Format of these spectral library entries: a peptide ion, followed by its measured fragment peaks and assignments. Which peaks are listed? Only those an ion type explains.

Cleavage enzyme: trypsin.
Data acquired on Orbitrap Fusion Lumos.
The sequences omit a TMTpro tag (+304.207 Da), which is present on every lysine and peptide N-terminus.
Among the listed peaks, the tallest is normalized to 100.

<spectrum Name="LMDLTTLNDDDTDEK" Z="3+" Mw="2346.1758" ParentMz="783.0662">
<masses>231.061 305.216 418.298 451.319 549.337 580.364 664.366 695.388 777.451 796.437 860.488 878.495 911.461 961.543 979.539 1026.484 1141.518 1255.566</masses>
<heights>6.9 10.3 15.3 64.4 13.0 31.6 100.0 33.6 40.4 18.1 17.5 29.6 10.0 32.5 30.1 10.1 9.4 12.7</heights>
<annotation>"int. DD" "intact tag" "b(1)" "y(1)" "b(2)" "y(2)" "b(3)" "y(3)" "b(4)" "y(4)" "b(5)-H2O" "b(5)" "y(5)" "b(6)-H2O" "b(6)" "y(6)" "y(7)" "y(8)"</annotation>
</spectrum>
Reliability: 99%

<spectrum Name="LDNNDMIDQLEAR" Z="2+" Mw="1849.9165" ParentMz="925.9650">
<masses>175.118 246.155 305.214 390.302 418.296 488.281 533.322 598.330 599.308 616.340 876.432 877.436 917.454 917.948 975.493 1007.470 1090.504 1120.562 1235.586 1236.585 1318.597</masses>
<heights>13.9 36.0 13.0 14.9 21.7 8.0 25.3 7.3 10.6 100.0 23.1 23.5 11.6 19.1 51.4 15.1 7.5 9.6 23.0 26.2 26.9</heights>
<annotation>"y(1)" "y(2)" "intact tag" "a(1)" "b(1)" "y(4)" "b(2)" "y(5)-H2O" "y(5)-NH3" "y(5)" "b(5)" "b(5) isotope" "precursor-NH3++" "precursor-NH3++ isotope" "y(8)" "b(6)" "y(9)" "b(7)" "b(8)" "b(8) isotope" "y(11)"</annotation>
</spectrum>
Reliability: 99%